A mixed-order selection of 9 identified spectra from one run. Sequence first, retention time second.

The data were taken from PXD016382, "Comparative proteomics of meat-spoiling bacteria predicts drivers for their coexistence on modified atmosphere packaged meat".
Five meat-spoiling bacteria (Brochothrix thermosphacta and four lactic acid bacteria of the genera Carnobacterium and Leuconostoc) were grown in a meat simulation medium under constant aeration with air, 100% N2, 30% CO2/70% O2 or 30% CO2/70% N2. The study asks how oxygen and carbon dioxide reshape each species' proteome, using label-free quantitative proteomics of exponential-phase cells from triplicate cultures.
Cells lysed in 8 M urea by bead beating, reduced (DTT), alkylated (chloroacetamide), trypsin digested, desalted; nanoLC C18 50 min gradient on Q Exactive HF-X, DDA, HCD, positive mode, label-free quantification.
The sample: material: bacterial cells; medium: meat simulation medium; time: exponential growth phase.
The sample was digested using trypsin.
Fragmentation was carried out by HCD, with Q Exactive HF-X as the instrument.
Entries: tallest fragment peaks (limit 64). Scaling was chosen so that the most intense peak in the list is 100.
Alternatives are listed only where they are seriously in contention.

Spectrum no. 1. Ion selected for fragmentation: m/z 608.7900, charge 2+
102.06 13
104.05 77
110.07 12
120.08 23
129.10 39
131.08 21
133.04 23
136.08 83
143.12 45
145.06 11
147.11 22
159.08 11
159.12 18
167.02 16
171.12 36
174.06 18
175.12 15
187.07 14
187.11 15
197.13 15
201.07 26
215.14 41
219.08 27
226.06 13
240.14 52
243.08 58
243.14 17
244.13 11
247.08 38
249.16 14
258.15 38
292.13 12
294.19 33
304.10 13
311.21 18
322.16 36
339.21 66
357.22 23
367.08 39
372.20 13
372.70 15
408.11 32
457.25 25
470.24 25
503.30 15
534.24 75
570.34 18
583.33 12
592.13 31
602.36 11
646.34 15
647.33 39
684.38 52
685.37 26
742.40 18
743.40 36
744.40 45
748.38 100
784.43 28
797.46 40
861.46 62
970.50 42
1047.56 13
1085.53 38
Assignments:
147.11  y1 +K
294.19  y2 +F
457.25  y3 +Y
570.34  y4 +L
685.37  y5 +D
784.43  y6 +V
970.50  y8 +GE
1085.53  y9 +D
247.08  b2 +MD
304.10  b3 +G
129.10  y1-H2O
219.08  a2
102.06  imm(E)
104.05  imm(M)
120.08  imm(F)
136.08  imm(Y)
Candidates, best first:
* MDGEVDLYFK: secure
Probably co-isolated: GISVITLPDM(ox)R [z=2] - b2 171.12, y1 175.12, b3 258.15, y2 322.16, b4 357.22, y4 534.24, y5 647.33, y6 748.38, y7 861.46, y9 1047.56
tR = 50.5 min

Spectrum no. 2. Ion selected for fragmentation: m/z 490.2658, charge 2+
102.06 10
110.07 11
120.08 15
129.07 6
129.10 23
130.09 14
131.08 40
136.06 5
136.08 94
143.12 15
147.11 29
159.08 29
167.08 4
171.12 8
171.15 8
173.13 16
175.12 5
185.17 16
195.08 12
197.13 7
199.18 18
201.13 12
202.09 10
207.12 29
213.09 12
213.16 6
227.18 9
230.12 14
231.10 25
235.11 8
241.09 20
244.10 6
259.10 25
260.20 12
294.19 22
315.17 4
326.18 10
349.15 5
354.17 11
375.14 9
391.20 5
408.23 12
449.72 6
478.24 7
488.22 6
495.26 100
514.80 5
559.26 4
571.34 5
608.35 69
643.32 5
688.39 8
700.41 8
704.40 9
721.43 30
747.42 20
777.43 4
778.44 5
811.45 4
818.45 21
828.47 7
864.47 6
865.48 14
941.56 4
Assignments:
147.11  y1 +K
294.19  y2 +F
408.23  y3 +N
495.26  y4 +S
608.35  y5 +I
721.43  y6 +I
259.10  b2 +EE
129.10  y1-H2O
130.09  y1-NH3
391.20  y3-NH3
478.24  y4-NH3
241.09  b2-H2O
354.17  b3-H2O
102.06  a1
231.10  a2
173.13  internal IS-CO
199.18  internal II-CO
201.13  internal IS
202.09  internal SN
227.18  internal II
315.17  internal ISN
349.15  internal SNF
120.08  imm(F)
Candidates, best first:
* EEIISNFK: secure
tR = 41.7 min

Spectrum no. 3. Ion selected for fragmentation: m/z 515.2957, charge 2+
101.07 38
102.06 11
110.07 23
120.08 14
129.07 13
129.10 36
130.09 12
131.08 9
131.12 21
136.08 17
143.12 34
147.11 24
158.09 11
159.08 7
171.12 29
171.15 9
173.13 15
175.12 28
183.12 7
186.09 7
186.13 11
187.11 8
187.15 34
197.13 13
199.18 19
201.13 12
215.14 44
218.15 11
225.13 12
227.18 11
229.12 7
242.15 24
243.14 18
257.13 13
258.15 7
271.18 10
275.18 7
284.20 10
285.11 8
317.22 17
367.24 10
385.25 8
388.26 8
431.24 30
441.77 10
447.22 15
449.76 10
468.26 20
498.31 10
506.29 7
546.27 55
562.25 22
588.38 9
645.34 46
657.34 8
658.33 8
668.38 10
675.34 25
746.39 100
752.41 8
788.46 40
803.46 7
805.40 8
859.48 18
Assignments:
175.12  y1 +R
431.24  y4 +AQG
546.27  y5 +D
645.34  y6 +V
746.39  y7 +T
859.48  y8 +I
171.12  b2 +GL
284.20  b3 +I
385.25  b4 +T
158.09  y1-NH3
367.24  b4-H2O
143.12  a2
506.29  p-H2O^2+
257.13  internal AQG
101.07  imm(Q)
Candidates, best first:
* GLITVDAQGR: secure
tR = 40.6 min

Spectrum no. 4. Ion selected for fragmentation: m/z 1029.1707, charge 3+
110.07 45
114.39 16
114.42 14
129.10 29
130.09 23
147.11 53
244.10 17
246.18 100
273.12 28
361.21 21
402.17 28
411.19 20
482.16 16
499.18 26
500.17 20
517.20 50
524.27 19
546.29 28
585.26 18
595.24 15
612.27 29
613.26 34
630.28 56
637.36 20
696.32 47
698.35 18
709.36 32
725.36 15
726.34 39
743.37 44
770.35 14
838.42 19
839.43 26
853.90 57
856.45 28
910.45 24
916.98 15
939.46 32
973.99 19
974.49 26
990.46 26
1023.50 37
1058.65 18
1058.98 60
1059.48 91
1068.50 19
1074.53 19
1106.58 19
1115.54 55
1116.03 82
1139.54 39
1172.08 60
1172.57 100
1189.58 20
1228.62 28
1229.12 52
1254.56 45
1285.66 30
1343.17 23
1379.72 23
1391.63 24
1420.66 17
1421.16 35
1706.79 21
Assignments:
147.11  y1 +K
246.18  y2 +V
361.21  y3 +D
546.29  y5 +GQ
709.36  y6 +Y
939.46  y8 +TE
1068.50  y9 +E
1139.54  y10 +A
1254.56  y11 +D
1391.63  y12 +H
696.32  y12^2+
1706.79  y15 +PAF
853.90  y15^2+
990.46  y17^2+ +C(cam)L
1058.98  y18^2+ +H
1115.54  y19^2+ +L
1228.62  y21^2+ +II
273.12  b3 +TGN
402.17  b4 +E
517.20  b5 +D
630.28  b6 +L
743.37  b7 +I
856.45  b8 +I
1379.72  b12
973.99  b17^2+
1420.66  b25^2+
129.10  y1-H2O
130.09  y1-NH3
499.18  b5-H2O
500.17  b5-NH3
612.27  b6-H2O
613.26  b6-NH3
725.36  b7-H2O
726.34  b7-NH3
839.43  b8-NH3
1116.03  b20-NH3^2+
1023.50  p-NH3^3+
244.10  internal NE
411.19  internal LHC(cam)
524.27  internal ILHC(cam)
110.07  imm(H)
974.49  b17^2+ M+1
1059.48  y18^2+ M+1
1229.12  y21^2+ M+1
1421.16  b25^2+ M+1
Candidates, best first:
* TGNEDLIILHC(cam)LPAFHDAETEYGQDVK: secure
tR = 56.4 min

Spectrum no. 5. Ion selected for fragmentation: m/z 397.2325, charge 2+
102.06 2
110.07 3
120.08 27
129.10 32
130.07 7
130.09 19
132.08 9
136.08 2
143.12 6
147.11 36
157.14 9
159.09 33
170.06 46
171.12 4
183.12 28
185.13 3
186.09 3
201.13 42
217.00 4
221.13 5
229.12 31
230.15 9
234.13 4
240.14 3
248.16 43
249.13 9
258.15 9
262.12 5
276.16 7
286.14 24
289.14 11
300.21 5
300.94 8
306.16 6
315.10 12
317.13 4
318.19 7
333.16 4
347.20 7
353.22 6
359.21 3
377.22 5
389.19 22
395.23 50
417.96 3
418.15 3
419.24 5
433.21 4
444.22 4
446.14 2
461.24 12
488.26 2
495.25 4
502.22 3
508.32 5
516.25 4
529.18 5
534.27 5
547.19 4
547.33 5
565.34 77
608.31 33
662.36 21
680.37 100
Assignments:
147.11  y1 +K
248.16  y2 +T
395.23  y3 +F
508.32  y4 +I
565.34  y5 +G
680.37  y6 +D
229.12  b2 +LD
286.14  b3 +G
129.10  y1-H2O
130.09  y1-NH3
230.15  y2-H2O
377.22  y3-H2O
547.33  y5-H2O
662.36  y6-H2O
201.13  a2
258.15  a3
143.12  internal GI-CO
171.12  internal GI
221.13  internal FT-CO
249.13  internal FT
318.19  internal GIF
419.24  internal GIFT
433.21  internal DGIF
120.08  imm(F)
Candidates, best first:
* LDGIFTK: secure
tR = 42.8 min

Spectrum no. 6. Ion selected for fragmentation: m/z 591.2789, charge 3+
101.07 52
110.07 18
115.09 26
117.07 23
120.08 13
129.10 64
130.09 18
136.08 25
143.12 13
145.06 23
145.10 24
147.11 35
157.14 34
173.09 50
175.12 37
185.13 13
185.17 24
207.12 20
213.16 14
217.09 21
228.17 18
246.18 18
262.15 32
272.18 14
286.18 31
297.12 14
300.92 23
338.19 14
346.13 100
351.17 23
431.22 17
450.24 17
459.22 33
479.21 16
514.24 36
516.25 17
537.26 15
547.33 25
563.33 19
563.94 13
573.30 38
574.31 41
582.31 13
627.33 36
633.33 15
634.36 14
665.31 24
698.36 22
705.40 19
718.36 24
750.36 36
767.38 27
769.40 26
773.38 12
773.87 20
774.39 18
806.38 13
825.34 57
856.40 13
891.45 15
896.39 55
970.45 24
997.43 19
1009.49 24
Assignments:
147.11  y1 +K
351.17  y3 +GM(ox)
514.24  y4 +Y
627.33  y5 +L
698.36  y6 +A
769.40  y7 +A
750.36  y14^2+
145.06  b2 +GS
856.40  b9
129.10  y1-H2O
130.09  y1-NH3
450.24  y4-CH4SO
563.33  y5-CH4SO
705.40  y7-CH4SO
970.45  y9-NH3
718.36  y14-CH4SO^2+
117.07  a2
101.07  imm(Q)
136.08  imm(Y)
Candidates, best first:
* GSQDDKGPAM(ox)AALYGM(ox)K: secure
tR = 31.9 min

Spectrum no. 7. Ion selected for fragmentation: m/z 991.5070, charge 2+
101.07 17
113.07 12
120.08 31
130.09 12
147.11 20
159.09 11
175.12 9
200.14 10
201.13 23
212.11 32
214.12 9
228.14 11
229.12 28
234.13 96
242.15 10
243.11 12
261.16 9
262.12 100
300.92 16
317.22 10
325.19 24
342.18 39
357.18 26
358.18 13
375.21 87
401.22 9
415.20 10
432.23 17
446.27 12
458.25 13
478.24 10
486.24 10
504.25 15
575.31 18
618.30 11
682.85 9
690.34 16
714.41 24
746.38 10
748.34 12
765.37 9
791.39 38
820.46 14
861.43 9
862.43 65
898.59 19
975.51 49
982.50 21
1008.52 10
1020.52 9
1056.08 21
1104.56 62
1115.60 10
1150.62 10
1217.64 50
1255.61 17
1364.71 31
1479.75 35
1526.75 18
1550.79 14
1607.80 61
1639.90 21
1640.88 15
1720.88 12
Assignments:
147.11  y1 +K
317.22  y3 +AV
446.27  y4 +E
575.31  y5 +E
690.34  y6 +D
791.39  y7 +T
862.43  y8 +A
975.51  y9 +L
1104.56  y10 +E
1217.64  y11 +L
1364.71  y12 +F
1479.75  y13 +D
1550.79  y14 +A
1607.80  y15 +G
1720.88  y16 +L
262.12  b2 +NF
375.21  b3 +L
432.23  b4 +G
618.30  b6 +AD
765.37  b7 +F
130.09  y1-NH3
358.18  b3-NH3
415.20  b4-NH3
486.24  b5-NH3
748.34  b7-NH3
861.43  b8-NH3
234.13  a2
982.50  p-H2O^2+
242.15  internal LGA
261.16  internal FL
357.18  internal LGAD
120.08  imm(F)
Candidates, best first:
* NFLGADFLELATDEEAVK: secure
tR = 64.9 min

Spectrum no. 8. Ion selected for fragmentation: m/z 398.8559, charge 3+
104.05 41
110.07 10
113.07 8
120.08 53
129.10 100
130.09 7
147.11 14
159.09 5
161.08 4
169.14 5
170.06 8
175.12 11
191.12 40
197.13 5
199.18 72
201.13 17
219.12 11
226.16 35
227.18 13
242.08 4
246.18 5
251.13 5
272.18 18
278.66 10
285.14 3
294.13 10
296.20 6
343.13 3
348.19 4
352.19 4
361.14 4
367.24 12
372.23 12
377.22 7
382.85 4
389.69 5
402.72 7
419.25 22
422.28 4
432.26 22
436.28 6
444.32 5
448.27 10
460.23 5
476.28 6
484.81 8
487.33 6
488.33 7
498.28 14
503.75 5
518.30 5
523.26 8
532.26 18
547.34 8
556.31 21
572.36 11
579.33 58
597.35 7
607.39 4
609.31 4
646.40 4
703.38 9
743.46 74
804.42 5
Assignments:
175.12  y1 +R
272.18  y2 +P
419.25  y3 +F
556.31  y4 +H
278.66  y4^2+
703.38  y5 +F
352.19  y5^2+
804.42  y6 +T
402.72  y6^2+
460.23  y7^2+ +D
503.75  y8^2+ +S
532.26  y9^2+ +G
523.26  y9-H2O^2+
161.08  a2
361.14  internal GSDT
104.05  imm(M)
110.07  imm(H)
120.08  imm(F)
Candidates, best first:
* MGSDTFHFPR: secure
Probably co-isolated: IIPKPVVAMVK [z=3] - y1 147.11, b2 227.18, y2 246.18, y3 377.22, y4 448.27, y5 547.34, y6 646.40, y7 743.46
tR = 43.3 min

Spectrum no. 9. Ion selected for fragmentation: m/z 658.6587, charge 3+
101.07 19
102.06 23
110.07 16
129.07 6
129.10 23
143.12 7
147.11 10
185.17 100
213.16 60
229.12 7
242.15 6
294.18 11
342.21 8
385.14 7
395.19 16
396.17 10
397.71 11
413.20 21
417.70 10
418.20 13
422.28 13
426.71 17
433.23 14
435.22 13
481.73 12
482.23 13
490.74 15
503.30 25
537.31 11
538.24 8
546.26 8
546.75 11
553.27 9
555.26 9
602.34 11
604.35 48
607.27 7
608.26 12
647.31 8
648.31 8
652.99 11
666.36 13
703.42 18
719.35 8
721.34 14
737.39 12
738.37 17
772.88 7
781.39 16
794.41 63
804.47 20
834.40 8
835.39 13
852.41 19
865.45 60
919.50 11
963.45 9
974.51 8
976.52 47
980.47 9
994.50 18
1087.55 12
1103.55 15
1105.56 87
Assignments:
147.11  y1 +K
294.18  y2 +F
422.28  y3 +K
537.31  y4 +D
666.36  y5 +E
737.39  y6 +A
794.41  y7 +G
397.71  y7^2+
865.45  y8 +A
433.23  y8^2+
994.50  y9 +E
781.39  y14^2+
413.20  b3 +QFH
738.37  b6 +PDI
852.41  b7 +N
426.71  b7^2+
980.47  b8 +Q
490.74  b8^2+
555.26  b9^2+ +E
129.10  y1-H2O
553.27  y10-NH3^2+
772.88  y14-NH3^2+
395.19  b3-H2O
396.17  b3-NH3
607.27  b5-H2O
608.26  b5-NH3
721.34  b6-NH3
834.40  b7-H2O
835.39  b7-NH3
417.70  b7-H2O^2+
418.20  b7-NH3^2+
963.45  b8-NH3
481.73  b8-H2O^2+
482.23  b8-NH3^2+
546.26  b9-H2O^2+
546.75  b9-NH3^2+
101.07  a1
652.99  p-NH3^3+
129.07  internal AG
229.12  internal DI
102.06  imm(E)
110.07  imm(H)
Candidates, best first:
* QFHPDINQEAGAEDKFK: secure
Probably co-isolated: LVEGDTVTGTVAR [z=2] - b2 213.16, b3 342.21, y5 503.30, y6 604.35, y7 703.42, y8 804.47, y9 919.50, y10 976.52, y11 1105.56
tR = 37.2 min